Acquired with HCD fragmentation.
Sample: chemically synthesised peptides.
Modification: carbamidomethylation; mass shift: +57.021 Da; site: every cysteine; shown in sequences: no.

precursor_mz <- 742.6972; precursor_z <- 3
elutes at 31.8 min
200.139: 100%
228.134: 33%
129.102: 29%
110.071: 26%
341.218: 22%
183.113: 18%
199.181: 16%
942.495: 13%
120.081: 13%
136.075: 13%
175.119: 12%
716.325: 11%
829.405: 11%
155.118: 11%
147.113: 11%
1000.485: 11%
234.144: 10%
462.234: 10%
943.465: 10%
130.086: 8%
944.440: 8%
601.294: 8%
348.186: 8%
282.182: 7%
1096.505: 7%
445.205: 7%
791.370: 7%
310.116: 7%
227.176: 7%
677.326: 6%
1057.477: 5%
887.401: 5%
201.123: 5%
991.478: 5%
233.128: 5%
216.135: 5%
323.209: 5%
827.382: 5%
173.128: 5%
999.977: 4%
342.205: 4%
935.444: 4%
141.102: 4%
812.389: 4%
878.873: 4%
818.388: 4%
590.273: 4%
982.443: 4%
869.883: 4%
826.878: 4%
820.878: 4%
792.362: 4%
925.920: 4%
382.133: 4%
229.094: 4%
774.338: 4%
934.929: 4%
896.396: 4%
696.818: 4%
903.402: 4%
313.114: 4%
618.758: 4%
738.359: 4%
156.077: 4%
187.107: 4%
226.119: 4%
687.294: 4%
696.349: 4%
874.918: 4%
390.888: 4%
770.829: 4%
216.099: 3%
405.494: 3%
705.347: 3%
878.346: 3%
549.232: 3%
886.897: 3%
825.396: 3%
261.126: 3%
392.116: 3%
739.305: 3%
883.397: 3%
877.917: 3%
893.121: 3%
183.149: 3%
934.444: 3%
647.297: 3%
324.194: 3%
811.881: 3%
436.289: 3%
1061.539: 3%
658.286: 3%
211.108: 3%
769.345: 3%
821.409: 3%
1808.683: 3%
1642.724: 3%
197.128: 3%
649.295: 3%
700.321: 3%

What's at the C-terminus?
Lysine, symbol K.

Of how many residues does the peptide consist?
19 residues long.

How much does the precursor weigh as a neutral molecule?
The neutral mass is 2225.070 Da, from (m/z − 1.00728) × 3.

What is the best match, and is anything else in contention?
NLLIDVTREDHENSQNNSK
Match confidence: very high, 99%
Lower-ranked matches: nothing close

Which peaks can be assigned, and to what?
147.113 [y1]; 234.144 [y2]; 348.186 [y3]; 462.234 [y4]; 677.326 [y6]; 791.370 [y7]; 1057.477 [y9]; 886.897 [y15++]; 999.977 [y17++]; 228.134 [b2]; 341.218 [b3]; 129.102 [y1-H2O]; 130.086 [y1-NH3]; 216.135 [y2-H2O]; 445.205 [y4-NH3]; 774.338 [y7-NH3]; 770.829 [y13-H2O++]; 820.878 [y14-NH3++]; 934.444 [y16-H2O++]; 934.929 [y16-NH3++]; 991.478 [y17-NH3++]; 211.108 [b2-NH3]; 323.209 [b3-H2O]; 324.194 [b3-NH3]; 436.289 [b4-H2O]; 200.139 [a2]; 173.128 [internal VT-CO]; 183.113 [internal VT-H2O]; 199.181 [internal LL-CO]; 201.123 [internal VT]; 216.099 [internal SQ]; 227.176 [internal LL]; 229.094 [internal NN]; 342.205 [internal LID]; 382.133 [internal EDH]; 110.071 [immonium H]; 887.401 [y15++ isotope]

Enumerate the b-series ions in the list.
b2 and b3.

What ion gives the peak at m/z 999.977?
The ion y17++ accounts for m/z 999.977: the last 17 residues (LIDVTREDHENSQNNSK), charge 2+.

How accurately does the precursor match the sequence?
m/z (calc) = 742.6964; error = +1.1 ppm.